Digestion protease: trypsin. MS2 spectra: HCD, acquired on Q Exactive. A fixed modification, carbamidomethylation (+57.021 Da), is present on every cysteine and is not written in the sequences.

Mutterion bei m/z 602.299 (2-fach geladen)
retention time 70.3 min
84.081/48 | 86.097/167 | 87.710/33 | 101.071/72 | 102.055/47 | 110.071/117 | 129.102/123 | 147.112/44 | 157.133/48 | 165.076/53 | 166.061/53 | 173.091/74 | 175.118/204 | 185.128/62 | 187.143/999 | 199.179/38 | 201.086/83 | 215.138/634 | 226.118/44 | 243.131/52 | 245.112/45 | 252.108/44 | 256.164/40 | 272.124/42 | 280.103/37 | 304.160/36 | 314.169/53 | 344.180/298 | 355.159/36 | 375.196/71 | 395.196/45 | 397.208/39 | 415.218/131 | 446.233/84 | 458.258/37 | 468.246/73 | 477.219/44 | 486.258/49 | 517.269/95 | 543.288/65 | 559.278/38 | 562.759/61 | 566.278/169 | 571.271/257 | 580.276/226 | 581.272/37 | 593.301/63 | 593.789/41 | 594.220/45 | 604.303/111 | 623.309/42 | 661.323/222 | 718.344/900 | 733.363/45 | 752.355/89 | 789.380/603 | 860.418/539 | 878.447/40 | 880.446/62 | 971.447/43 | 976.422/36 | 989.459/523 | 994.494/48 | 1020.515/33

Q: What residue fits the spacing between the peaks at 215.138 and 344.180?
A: The residue mass of glutamate (E) is 129.043, which matches the gap of 129.042.

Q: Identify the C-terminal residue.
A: Arginine [R].

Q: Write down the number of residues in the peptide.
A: 13 residues.

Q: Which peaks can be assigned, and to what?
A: a2 = 187.143; y8 = 718.344; b2 = 215.138; y9 = 789.380; y10 = 860.418; y11 = 989.459; b3 = 344.180; y7 = 661.323; y1 = 175.118; Imm-L/I = 86.097; b4 = 415.218; y6 = 604.303; y5 = 517.269; y4 = 446.233; EA internal = 201.086; EA-CO internal = 173.091; b5-H2O = 468.246; y3 = 375.196; LEA internal = 314.169; LE internal = 243.131; b5 = 486.258; Imm-E = 102.055; y9++ = 395.196; y11-H2O = 971.447; EAA internal = 272.124; parent-NH3++ = 593.789; b4-H2O = 397.208; a5 = 458.258; y2 = 304.160

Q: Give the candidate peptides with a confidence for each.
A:
* TLEAAGGSAAAER - 99%

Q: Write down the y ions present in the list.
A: y1, y2, y3, y4, y5, y6, y7, y8, y9, y10 and y11.

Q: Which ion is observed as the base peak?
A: m/z 187.143: a2, the first 2 residues (TL), charge 1+, minus CO.

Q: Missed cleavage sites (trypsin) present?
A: No missed sites.